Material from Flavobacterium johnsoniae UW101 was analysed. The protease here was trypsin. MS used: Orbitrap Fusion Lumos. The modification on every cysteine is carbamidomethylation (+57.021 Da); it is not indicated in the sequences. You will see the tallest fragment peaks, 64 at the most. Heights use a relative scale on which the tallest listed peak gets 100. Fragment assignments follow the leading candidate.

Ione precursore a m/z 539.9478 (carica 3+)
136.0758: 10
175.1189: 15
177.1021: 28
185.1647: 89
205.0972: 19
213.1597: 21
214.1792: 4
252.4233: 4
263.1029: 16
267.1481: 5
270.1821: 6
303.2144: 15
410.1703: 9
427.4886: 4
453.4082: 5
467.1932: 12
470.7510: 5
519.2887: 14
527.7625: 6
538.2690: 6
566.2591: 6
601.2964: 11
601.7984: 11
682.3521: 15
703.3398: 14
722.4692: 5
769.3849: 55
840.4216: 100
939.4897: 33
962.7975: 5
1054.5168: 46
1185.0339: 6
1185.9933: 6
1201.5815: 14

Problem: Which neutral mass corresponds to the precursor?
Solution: 1616.822 Da, i.e. (m/z − 1.00728) × 3.

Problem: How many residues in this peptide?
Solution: It contains 14 residues.

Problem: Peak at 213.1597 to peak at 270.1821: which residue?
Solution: The gap amounts to 57.0224; the matching residue is glycine (G) at residue mass 57.0215.

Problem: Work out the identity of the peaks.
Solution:
y1: 175.1189
y2: 303.2144
y4: 519.2887
y5: 682.3521
y6: 769.3849
y7: 840.4216
y8: 939.4897
y9: 1054.5168
y9(2+): 527.7625
y10: 1201.5815
y10(2+): 601.2964
y12(2+): 703.3398
b2: 213.1597
b3: 270.1821
a2: 185.1647
internal GF-CO: 177.1021
internal GF: 205.0972
internal FD: 263.1029
internal FFD: 410.1703
internal GFFD: 467.1932
Y immonium: 136.0758
y10(2+) iso1: 601.7984

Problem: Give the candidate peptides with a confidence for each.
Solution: {"VIGFFDVASYSEKR": "99%"}

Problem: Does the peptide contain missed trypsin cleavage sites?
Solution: 1, located after K13.

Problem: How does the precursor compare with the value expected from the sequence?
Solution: m/z calculated: 539.9472. Resulting error: +1.1 ppm.

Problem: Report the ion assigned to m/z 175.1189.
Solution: Peak m/z 175.1189 -> y1: the last residue (R), charge 1+.